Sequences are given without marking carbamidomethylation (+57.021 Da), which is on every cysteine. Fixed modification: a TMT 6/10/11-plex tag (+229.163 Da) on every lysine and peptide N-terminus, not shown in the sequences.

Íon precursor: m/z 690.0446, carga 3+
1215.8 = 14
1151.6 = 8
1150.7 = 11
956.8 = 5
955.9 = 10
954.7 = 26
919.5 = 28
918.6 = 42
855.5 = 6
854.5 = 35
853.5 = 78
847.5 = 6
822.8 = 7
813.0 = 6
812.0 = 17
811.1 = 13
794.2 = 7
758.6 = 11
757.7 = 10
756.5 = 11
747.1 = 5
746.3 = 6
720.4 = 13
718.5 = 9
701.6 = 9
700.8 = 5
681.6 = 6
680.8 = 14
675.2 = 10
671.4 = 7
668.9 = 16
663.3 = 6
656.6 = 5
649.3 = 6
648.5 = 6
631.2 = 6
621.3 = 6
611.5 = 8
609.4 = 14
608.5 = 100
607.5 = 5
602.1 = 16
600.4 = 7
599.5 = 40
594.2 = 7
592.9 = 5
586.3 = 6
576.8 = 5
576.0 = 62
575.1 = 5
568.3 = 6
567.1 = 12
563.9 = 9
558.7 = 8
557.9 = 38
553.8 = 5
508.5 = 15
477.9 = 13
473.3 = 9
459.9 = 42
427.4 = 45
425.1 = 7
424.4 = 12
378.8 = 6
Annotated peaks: 608.5 b9++ | 853.5 y9 | 576.0 y12++ | 427.4 y9++ | 459.9 b6++ | 918.6 b6 | 599.5 b9-H2O++ | 557.9 b8++ | 854.5 y9 isotope | 919.5 b6 isotope | 954.7 y10 | 508.5 b7++ | 1215.8 b9 | 477.9 y10++ | 424.4 b5++ | 1150.7 y12 | 756.5 y8 | 955.9 y10 isotope | 611.5 y13++ | 1151.6 y12 isotope | 847.5 b5 | 378.8 y8++
Possible identities:
* VHAYFAPVTPPPSVGGSR: 0.90
PTMs: only the fixed ones
Formula: C93[13C]4H147N24[15N]O25
Monoisotopic mass: 2067.1104 Da
Precursor mass error: +0.7 ppm
Share of listed intensity explained: 65%
Protein: F-box/LRR-repeat protein 20 (FBXL20, Q96IG2)
Protein positions: 409-426
Precursor neutral mass: 2067.112 Da

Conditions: Source organism: Homo sapiens. Proteolysis: trypsin. These are CID spectra acquired on Orbitrap Fusion. Fragments were measured at unit resolution, so match them within 0.5 m/z.